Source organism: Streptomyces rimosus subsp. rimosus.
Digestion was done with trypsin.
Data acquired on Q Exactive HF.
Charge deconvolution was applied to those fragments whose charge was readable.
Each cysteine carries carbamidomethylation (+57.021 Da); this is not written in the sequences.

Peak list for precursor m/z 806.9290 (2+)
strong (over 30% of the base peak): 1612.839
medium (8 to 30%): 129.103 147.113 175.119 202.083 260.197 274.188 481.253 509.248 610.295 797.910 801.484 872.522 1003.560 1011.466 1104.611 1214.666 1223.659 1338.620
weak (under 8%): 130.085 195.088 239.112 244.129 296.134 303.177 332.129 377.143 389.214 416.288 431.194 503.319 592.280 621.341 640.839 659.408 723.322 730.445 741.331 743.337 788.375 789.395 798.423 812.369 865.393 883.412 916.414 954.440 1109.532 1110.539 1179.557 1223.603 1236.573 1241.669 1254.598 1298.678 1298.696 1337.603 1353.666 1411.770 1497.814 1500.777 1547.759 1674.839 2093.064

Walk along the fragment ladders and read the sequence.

The precursor sits at m/z 806.9290 with charge 2+, so the neutral mass is 1611.843 Da.

y-ion ladder, read starting at the C-terminus, from H2O plus a proton (19.018):
y1 147.113: +128.095 = K
y2 260.197: +113.084 = L/I
y? 416.288: +156.091 = a gap that fits R, or G + V (order open)
y? 503.319: +87.031 = S
y? 659.408: +156.089 = a gap that fits R, or G + V (order open)
y? 730.445: +71.037 = A
y? 801.484: +71.039 = A
y? 872.522: +71.038 = A
y? 1003.560: +131.038 = M
y? 1104.611: +101.051 = T
y? 1241.669: +137.058 = H
y? 1298.696: +57.027 = G
y? 1411.770: +113.074 = L/I
What is left from the last y ion to MH+: 201.08 = a gap that fits N + S (order open)

b series | from N-terminus | start H+ (1.007):
b2 202.083: +201.076 = a gap that fits N + S (order open)
b? 509.248: +307.165 = an open gap
b? 610.295: +101.047 = T
b? 741.331: +131.036 = M
b? 812.369: +71.038 = A
b? 883.412: +71.043 = A
b? 954.440: +71.028 = A
b? 1011.466: +57.026 = G
b? 1110.539: +99.073 = V
b? 1254.598: +144.059 = a gap that fits G + S (order open)
b? 1353.666: +99.068 = V
MH+ less water exceeds the last b ion by 241.17, corresponding to a gap that fits K + L/I (order open)

From b 1254.598, y 416.288 and the neutral mass: 57.03 = G

Partial sequence: (201.076 Da)LGHTMAAAGVSGVLK. I and L are not distinguished.

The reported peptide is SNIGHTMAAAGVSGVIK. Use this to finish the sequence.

The gap of 201.076 is SN, calculated 201.075.
Peptide mass: 1611.840 Da (calculated).

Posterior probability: 0.99
What each peak is: y_12+ (1104.61), b_11+ (1011.47), b_2+ (202.08), y_11+ (1003.56), y_2+ (260.20), y_1+ (147.11), y_10+ (872.52), b_6+ (610.30), a_5+ (481.25), y_1-H2O+ (129.10), y_9+ (801.48), y_13-H2O+ (1223.66), b_5+ (509.25), b_14-H2O+ (1236.57), y_5+ (503.32), y_8+ (730.45), b_9+ (883.41), y_1-NH3+ (130.09), y_13++ (621.34), b_12+ (1110.54), parent-NH3++ (798.42), b_15+ (1353.67), y_7+ (659.41), y_13+ (1241.67), b_10+ (954.44), internal-GH (195.09), b_14+ (1254.60), y_4+ (416.29), b_8+ (812.37), b_6-H2O+ (592.28), y_14+ (1298.70), b_13-H2O+ (1179.56), y_15+ (1411.77), b_7+ (741.33), y_14-H2O++ (640.84), b_7-H2O+ (723.32), internal-GHT (296.13), b_9-H2O+ (865.39), internal-GVS (244.13)